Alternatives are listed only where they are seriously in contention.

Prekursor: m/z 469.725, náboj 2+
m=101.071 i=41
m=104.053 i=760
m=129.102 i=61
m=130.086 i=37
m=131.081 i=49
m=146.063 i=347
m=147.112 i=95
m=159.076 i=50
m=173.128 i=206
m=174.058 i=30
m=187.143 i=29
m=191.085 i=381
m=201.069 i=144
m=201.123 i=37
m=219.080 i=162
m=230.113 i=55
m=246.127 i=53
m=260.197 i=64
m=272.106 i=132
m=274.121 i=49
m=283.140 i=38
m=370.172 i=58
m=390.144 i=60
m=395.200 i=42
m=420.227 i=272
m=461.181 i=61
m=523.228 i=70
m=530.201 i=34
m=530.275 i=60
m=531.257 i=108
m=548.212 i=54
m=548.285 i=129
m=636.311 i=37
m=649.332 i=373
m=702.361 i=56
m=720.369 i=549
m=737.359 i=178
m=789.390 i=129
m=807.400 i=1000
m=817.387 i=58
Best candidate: MSATQC(cam)LK
Confidence: secure, 99%
Monoisotopic mass: 937.4361 Da
Intensity explained: 81%
Protein match: Myosin light chain kinase 3 (MYLK3, Q32MK0)
Position in protein: 759-766
Organism: Homo sapiens
Neutral mass: 937.435 Da
Order taken from the database: none
Explained peaks:
imm Q	101.071
imm M	104.053
y1-H2O	129.102
y1-NH3	130.086
int SA-CO	131.081
y1	147.112
int SA	159.076
a2	191.085
b2-H2O	201.069
b2	219.080
int TQ	230.113
int C(cam)L-CO	246.127
y2	260.197
b3-H2O	272.106
int C(cam)L	274.121
int TQC(cam)	390.144
y7-H2O 2+	395.200
y3	420.227
int ATQC(cam)	461.181
y4-H2O	530.275
y4-NH3	531.257
y4	548.285
y5	649.332
y6-H2O	702.361
y6	720.369
y7-H2O	789.390
y7	807.400

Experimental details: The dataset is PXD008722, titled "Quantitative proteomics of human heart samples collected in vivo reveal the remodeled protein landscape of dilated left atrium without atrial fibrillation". The sample under study is from Homo sapiens. Sample details: material: right atrium biopsy; clinical group: mitral valve regurgitation; fraction: 11. Proteins were proteolysed with trypsin. MS instrument: Q Exactive | fragmentation: HCD.